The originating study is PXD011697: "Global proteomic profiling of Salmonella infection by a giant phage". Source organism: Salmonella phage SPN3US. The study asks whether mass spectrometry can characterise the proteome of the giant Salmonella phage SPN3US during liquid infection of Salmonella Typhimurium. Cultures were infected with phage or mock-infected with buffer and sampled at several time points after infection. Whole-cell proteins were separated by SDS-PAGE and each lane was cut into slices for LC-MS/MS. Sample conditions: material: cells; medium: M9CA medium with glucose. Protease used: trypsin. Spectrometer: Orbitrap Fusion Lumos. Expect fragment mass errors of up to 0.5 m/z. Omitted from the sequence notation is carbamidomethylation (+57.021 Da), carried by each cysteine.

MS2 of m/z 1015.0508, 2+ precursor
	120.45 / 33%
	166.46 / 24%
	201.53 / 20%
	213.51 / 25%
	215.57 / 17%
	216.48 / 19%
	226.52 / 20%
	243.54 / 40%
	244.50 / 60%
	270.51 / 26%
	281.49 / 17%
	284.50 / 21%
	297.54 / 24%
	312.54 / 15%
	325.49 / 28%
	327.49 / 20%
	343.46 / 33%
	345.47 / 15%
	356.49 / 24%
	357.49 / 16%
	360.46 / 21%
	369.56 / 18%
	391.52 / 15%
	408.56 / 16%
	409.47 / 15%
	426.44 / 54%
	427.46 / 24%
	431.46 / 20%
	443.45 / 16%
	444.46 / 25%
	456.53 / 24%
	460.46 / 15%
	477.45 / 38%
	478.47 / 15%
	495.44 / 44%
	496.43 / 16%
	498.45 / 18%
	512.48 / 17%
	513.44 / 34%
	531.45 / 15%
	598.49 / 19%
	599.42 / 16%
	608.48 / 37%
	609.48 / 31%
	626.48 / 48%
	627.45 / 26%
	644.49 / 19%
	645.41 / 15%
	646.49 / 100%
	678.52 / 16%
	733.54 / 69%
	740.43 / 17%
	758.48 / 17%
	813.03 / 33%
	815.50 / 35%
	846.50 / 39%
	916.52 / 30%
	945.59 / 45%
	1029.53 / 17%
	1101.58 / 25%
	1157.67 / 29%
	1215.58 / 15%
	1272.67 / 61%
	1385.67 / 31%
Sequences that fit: {"ENVTSIIGNGVVLSPSALMK": "65%", "ENVTSIIGNGVVLSPAALM[+15.9949]K": "30%"}
Neutral mass: 2028.087 Da
Explained peaks, taking the likeliest candidate: y3 (391.52), y6 (646.49), y7 (733.54), y8 (846.50), y9 (945.59), y11 (1101.58), y12 (1215.58), y12 2+ (608.48), y13 (1272.67), y14 (1385.67), b3 (343.46), b6 (644.49), b6-H2O (626.48), b7-NH3 (740.43), b4 or y4-H2O (444.46), b5 or y5-H2O (531.45)